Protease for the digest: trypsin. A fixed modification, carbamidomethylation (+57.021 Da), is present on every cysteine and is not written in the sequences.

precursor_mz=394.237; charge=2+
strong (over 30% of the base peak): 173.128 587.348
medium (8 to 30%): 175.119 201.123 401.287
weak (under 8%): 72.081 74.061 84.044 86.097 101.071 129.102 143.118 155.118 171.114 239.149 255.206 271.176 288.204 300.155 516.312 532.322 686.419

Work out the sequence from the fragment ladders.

Converting the precursor at m/z 394.237 (2+) to neutral mass gives 786.459 Da.

With water plus a proton (19.018) as the starting point, the y ladder from the C-terminus reads:
y1 175.119: +156.101 = R
y2 288.204: +113.085 = L/I
y3 401.287: +113.083 = L/I
y4 516.312: +115.025 = D
y5 587.348: +71.036 = A
y6 686.419: +99.071 = V
Interval from the last y ion to the full peptide (MH+): 101.05 = T

The peptide matched here is TVADIIR; its mass is calculated as 786.460 Da. The ladders do not distinguish L from I.

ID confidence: high, 99%
Explained peaks: 175.119 y1 +R, 288.204 y2 +I, 401.287 y3 +I, 516.312 y4 +D, 587.348 y5 +A, 686.419 y6 +V, 201.123 b2 +TV, 271.176 y2-17, 74.061 a1, 173.128 a2, 143.118 VA-28 internal, 171.114 VA internal, 300.155 ADI internal, 72.081 imm V, 86.097 imm L/I